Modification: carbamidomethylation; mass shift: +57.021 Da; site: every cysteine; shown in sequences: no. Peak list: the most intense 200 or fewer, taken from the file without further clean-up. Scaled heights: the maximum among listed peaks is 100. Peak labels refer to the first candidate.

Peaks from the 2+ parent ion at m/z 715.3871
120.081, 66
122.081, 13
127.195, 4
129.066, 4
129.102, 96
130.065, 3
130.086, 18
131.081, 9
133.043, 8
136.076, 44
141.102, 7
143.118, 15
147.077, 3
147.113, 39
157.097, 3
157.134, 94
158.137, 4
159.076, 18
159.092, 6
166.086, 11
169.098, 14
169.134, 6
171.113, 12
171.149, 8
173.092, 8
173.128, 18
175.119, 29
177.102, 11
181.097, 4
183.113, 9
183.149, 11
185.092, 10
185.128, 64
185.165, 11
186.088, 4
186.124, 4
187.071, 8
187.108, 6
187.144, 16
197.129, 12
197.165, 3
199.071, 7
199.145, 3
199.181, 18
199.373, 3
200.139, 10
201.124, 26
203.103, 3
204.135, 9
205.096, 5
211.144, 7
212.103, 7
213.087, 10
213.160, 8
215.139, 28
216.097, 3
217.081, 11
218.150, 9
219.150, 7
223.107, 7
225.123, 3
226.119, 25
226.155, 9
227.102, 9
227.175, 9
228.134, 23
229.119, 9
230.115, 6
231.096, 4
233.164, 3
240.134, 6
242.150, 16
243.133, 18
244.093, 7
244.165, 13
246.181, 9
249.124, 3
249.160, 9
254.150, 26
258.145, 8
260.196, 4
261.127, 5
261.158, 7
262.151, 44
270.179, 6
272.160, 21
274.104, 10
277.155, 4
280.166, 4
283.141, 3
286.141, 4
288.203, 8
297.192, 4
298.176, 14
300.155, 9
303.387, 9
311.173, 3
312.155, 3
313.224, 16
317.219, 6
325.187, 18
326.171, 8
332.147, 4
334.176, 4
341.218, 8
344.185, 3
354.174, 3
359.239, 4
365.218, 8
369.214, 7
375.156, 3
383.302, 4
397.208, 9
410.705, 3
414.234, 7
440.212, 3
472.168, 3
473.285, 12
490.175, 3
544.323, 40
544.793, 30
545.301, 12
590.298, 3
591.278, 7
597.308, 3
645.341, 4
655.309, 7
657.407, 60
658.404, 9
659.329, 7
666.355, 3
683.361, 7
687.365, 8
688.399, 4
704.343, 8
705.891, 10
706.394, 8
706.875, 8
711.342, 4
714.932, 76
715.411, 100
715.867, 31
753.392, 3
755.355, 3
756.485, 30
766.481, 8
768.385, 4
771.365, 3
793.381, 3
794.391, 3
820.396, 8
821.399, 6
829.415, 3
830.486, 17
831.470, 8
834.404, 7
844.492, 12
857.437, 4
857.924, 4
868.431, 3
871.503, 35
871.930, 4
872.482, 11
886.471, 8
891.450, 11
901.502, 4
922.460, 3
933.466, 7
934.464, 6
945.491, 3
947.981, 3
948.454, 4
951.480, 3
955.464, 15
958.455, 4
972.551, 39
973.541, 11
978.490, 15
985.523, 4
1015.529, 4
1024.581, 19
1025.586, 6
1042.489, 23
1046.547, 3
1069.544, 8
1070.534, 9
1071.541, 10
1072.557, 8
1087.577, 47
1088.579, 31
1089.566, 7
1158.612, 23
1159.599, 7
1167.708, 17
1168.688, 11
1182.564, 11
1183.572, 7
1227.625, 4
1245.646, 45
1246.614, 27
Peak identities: a2 = 157.13, a2 13C = 158.14, y1 = 175.12, b2 = 185.13, a3 = 244.17, b3-H2O = 254.15, b3 = 272.16, int. SAD = 274.10, y2 = 288.20, b4-H2O = 325.19, y3 = 359.24, b5-H2O = 440.21, y4 = 473.29, y5 = 544.32, y6 = 657.41, y6 13C = 658.40, p-NH3++ = 706.88, b8-H2O = 755.36, y8 = 871.50, y9 = 972.55, b11 = 1071.54, y10 = 1087.58, y10 13C = 1088.58, y11 = 1158.61, y12-H2O = 1227.63, y12 = 1245.65
Hits:
#1 ALSADTDVIANALR (near certain, 99%)
Modifications: none
Mass error: +1.7 ppm
Explained intensity: 26%
Order not shown by the fragments: A1-L2, D7-V8

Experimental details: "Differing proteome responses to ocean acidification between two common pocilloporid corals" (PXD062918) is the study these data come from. This sample is of Stylophora pistillata origin. Sample details: material: whole body tissue; treatment: seawater pCO2 ~480 ppm (control); time: 62 days; medium: seawater at 28 C; method: Q Exactive HF, label-free. Peptides were generated by digestion with trypsin. Fragmentation by HCD.